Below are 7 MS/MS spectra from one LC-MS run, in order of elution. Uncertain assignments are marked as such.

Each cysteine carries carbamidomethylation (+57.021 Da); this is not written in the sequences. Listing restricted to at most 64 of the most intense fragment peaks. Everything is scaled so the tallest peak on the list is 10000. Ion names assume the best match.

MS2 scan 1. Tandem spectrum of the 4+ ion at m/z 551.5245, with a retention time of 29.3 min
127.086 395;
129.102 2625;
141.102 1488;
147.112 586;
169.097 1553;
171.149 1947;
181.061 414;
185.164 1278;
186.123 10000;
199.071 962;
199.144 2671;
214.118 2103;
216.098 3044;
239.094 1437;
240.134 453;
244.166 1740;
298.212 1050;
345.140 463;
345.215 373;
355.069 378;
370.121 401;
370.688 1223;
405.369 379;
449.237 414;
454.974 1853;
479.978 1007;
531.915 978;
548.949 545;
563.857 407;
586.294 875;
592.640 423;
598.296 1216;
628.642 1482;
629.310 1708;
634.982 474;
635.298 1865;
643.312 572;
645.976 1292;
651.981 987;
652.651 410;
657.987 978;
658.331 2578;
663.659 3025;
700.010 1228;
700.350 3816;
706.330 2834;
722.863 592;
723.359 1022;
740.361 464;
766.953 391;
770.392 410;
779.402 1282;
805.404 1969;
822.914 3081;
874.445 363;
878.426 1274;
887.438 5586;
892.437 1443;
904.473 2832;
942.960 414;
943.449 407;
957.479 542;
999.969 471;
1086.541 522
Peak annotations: 186.123: a2+, 887.438: y15++, 700.350: y6+, 822.914: y14++, 216.098: int. SQ, 663.659: y17+++, 129.102: y1-H2O+, 658.331: y11++, 214.118: b2+, 244.166: y2+, 779.402: y13++, 878.426: y15-H2O++, 723.359: y12++ isotope, 722.863: y12++, 147.112: y1+, 548.949: y14+++, 957.479: y8+, 1086.541: y9+, 740.361: b7-H2O+, 345.140: int. SQE, 942.960: y16-NH3++, 770.392: y13-H2O++, 345.215: y3+
Top hit: NVSQESLETKEEKPEETPK as its M+1 isotope [90%]

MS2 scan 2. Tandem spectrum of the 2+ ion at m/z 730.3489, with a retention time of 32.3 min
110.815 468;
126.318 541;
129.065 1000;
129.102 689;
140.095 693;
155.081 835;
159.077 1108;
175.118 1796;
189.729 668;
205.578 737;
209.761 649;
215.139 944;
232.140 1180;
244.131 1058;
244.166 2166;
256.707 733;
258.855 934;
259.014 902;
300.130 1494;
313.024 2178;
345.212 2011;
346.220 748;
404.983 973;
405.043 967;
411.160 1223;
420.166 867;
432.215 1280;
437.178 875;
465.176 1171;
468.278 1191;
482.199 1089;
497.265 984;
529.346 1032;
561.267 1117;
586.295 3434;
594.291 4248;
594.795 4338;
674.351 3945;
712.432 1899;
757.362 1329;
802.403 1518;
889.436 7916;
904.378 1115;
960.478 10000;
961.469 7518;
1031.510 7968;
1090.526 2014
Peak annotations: 960.478: y9+, 1031.510: y10+, 889.436: y8+, 674.351: y6+, 175.118: y1+, 802.403: y7+, 300.130: b4+, 432.215: y4+, 411.160: b5-NH3+, 232.140: y2+, 561.267: y5+, 159.077: int. AS, 482.199: b6-NH3+, 129.065: b2+
Top hit: AGGNQAASQLEEAGR as its M+1 isotope [90%]

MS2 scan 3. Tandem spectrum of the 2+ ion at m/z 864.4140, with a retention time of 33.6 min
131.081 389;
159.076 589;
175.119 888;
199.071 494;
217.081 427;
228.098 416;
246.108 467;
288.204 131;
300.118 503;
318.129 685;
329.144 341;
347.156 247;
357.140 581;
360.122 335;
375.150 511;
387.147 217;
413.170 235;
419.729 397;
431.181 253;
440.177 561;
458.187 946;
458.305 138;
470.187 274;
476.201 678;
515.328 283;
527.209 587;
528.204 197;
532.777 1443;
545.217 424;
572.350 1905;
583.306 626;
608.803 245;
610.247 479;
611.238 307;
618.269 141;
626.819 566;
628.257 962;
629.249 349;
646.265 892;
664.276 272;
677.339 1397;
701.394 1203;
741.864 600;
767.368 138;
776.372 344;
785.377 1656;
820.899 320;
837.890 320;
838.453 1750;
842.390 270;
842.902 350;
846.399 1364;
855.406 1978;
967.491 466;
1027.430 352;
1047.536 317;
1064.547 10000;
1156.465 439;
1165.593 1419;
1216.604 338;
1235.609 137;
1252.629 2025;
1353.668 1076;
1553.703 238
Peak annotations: 1064.547: y10+, 1252.629: y12+, 855.406: parent-H2O++, 572.350: y6+, 838.453: y8+, 785.377: y15++, 532.777: y10++, 1165.593: y11+, 677.339: y13++, 701.394: y7+, 1353.668: y13+, 458.187: b5-H2O+, 646.265: b7-H2O+, 175.119: y1+, 318.129: int. SET, 476.201: b5+, 583.306: y11++, 741.864: y14++, 159.076: b2+, 357.140: b4-H2O+, 626.819: y12++, 375.150: b4+, 300.118: int. SET-H2O, 199.071: int. SE-H2O, 246.108: b3+, 967.491: y9+, 1156.465: b11+, 217.081: int. SE, 545.217: b6-H2O+, 228.098: b3-H2O+, 419.729: y8++, 131.081: a2+, 1027.430: b10+, 776.372: y15-H2O++, 820.899: y16++, 515.328: y5+, 664.276: b7+, 347.156: a4+, 1553.703: b16+, 458.305: y4+, 1235.609: y12-NH3+, 288.204: y2+
Top hit: SASETSTPEHQ(deam)GGGLLR [99%]

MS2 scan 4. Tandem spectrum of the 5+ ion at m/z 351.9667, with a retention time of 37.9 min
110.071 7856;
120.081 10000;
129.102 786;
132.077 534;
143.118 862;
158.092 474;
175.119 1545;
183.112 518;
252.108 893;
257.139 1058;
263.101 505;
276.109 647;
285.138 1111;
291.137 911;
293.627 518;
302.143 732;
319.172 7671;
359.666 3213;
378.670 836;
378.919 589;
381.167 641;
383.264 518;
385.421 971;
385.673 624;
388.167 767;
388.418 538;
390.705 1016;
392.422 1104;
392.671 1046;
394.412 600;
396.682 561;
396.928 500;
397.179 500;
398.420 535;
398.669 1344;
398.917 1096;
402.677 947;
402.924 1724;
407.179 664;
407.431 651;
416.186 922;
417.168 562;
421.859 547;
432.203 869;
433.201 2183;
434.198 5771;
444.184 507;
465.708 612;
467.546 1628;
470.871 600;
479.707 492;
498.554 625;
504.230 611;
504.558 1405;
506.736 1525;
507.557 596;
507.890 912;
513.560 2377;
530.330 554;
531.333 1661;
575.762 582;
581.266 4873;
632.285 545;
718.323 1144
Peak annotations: 120.081: Imm-F, 110.071: Imm-H, 319.172: y3+, 434.198: y4+, 581.266: y5+, 359.666: y6++, 433.201: y7++, 467.546: y11+++, 175.119: y1+, 506.736: y8++, 718.323: y6+, 416.186: y4-H2O+, 291.137: y5++, 252.108: int. HN, 432.203: int. HFF, 302.143: y3-NH3+, 417.168: y4-NH3+, 421.859: y10+++, 632.285: y10++, 263.101: int. FD, 158.092: y1-NH3+
Top hit: LNQHNHFFHFDGSR [99%]

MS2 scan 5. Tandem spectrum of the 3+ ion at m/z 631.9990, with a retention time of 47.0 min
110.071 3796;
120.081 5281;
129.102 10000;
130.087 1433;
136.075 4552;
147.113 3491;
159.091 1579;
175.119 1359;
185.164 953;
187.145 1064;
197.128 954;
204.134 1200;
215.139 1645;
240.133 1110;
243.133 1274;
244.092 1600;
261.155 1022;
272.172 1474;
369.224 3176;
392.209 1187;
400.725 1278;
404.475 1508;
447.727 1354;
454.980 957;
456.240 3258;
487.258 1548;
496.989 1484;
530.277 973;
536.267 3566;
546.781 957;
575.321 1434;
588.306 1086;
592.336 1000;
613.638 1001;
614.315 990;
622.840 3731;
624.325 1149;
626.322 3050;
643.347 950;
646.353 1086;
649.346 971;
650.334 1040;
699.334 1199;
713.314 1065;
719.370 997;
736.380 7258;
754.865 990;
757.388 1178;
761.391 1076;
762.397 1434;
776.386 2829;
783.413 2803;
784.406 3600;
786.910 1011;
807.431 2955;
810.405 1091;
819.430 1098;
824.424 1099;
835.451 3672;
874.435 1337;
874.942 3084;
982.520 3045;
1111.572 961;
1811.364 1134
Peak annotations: 129.102: y1-H2O+, 736.380: y8+, 120.081: b2-H2O++, 110.071: Imm-H, 835.451: y9+, 536.267: y6+, 147.113: y1+, 456.240: b7++, 874.942: y16-NH3++ isotope, 982.520: y10+, 783.413: b6+, 215.139: int. EL-CO, 130.087: y1-NH3+, 447.727: b7-NH3++, 874.435: y16-NH3++, 243.133: int. EL, 204.134: y2+, 392.209: b6++, 624.325: y12++, 240.133: b2-NH3+, 810.405: y15-NH3++, 646.353: b5+, 261.155: y3+, 614.315: b10-NH3++, 649.346: y7+
Top hit: KQELFHQFVSLSTSGGK as its M+1 isotope [90%]

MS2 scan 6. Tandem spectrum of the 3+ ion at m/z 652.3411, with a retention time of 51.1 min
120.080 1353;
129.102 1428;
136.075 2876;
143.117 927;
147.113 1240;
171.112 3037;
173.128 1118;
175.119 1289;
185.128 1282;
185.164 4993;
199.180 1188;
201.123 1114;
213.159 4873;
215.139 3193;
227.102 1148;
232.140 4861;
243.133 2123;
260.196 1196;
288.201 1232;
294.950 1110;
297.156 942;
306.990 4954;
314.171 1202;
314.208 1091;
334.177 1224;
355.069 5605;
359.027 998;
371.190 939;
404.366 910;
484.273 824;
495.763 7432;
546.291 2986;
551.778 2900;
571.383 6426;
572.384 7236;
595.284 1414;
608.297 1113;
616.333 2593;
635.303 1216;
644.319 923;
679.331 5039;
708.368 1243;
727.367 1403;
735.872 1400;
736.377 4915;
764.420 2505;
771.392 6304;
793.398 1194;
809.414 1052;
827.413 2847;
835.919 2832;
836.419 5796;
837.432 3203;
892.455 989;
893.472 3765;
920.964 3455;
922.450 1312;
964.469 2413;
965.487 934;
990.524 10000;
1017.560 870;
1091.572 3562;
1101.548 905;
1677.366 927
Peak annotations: 990.524: b10+, 495.763: b10++, 771.392: y14++, 836.419: y7+, 679.331: y12++, 736.377: y13++ isotope, 232.140: y2+, 920.964: y17++, 215.139: int. LE-CO, 171.112: b2+, 827.413: y15-NH3++, 835.919: y15++, 964.469: y8+, 243.133: int. LE, 595.284: y5+, 727.367: y13-NH3++, 735.872: y13++, 120.080: Imm-F, 175.119: y1+, 185.128: int. AL, 708.368: y6+, 635.303: y11-NH3++, 314.171: int. LEA, 608.297: y10++, 892.455: y16++, 371.190: int. GLEA, 143.117: a2+, 1101.548: y9+, 484.273: b5+
Top hit: LGLEALAANHQQLFTDGR as its M+1 isotope [90%]

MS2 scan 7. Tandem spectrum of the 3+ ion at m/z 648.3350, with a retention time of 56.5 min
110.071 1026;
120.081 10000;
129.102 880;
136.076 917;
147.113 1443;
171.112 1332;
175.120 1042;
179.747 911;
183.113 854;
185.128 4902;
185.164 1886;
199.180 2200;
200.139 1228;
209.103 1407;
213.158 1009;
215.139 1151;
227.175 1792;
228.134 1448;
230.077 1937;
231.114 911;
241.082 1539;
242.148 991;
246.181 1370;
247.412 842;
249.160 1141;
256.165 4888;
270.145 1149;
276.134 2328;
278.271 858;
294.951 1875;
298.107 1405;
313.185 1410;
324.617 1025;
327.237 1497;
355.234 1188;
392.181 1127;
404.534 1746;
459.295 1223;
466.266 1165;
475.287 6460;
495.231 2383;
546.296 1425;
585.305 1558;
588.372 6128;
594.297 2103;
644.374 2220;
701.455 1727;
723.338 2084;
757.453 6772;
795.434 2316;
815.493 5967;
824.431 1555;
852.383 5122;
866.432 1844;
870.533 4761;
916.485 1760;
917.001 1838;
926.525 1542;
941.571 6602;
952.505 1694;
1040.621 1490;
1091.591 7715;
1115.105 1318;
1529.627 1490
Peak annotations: 120.081: Imm-F, 475.287: y4+, 588.372: y5+, 815.493: y7+, 852.383: b8+, 495.231: b5+, 594.297: b6+, 723.338: b7+, 701.455: y6+, 926.525: y8-NH3+, 147.113: y1+, 209.103: b2+, 246.181: y2+, 110.071: Imm-H, 129.102: y1-H2O+
Top hit: AHSQAVEEFQNLLTQVK as its M+1 isotope [65%] / AHSQAVEEFQ(deam)NLLTQVK [20%]
The extra dalton could be deamidation or an isotope peak.

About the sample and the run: The sample is from Homo sapiens. The peptides result from digestion with trypsin. Fragmentation used: HCD.